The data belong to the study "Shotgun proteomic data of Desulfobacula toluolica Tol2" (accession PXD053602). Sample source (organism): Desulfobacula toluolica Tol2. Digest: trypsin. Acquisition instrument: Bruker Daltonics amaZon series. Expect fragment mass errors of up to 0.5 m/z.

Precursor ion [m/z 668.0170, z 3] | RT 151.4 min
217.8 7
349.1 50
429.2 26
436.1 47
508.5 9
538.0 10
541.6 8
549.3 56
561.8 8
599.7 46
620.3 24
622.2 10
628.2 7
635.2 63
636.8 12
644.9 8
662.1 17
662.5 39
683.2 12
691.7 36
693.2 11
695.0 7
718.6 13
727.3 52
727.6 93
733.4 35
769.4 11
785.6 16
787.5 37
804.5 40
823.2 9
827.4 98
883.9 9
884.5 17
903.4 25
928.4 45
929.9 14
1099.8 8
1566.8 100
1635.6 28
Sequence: AAATNPDC(+57.02)GQLVALAISMAK
Certainty: almost certain, 99%
Could also be: none found
PTMs: carbamidomethylation on C8 | Theoretical neutral mass: 2001.0023 Da | Mass error: +13.4 ppm | Matched intensity: 75% | Bond coverage: 10 of 19 | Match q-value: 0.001 | Species: Desulfobacula toluolica | Neutral mass: 2001.029 Da
Annotated peaks: {"1566.8": "b16", "827.4": "b17²⁺", "727.6": "b15²⁺", "635.2": "b13²⁺", "549.3": "y5", "349.1": "y3", "436.1": "y4", "599.7": "b12²⁺", "928.4": "b19²⁺", "804.5": "y8", "787.5": "y15²⁺", "691.7": "b14²⁺", "733.4": "y7", "429.2": "b5", "903.4": "y9", "620.3": "y6", "662.1": "prec-H2O³⁺", "683.2": "b14-H2O²⁺ or b14-NH3²⁺", "883.9": "b18-H2O²⁺", "508.5": "y10²⁺", "541.6": "b11-H2O²⁺ or b11-NH3²⁺"}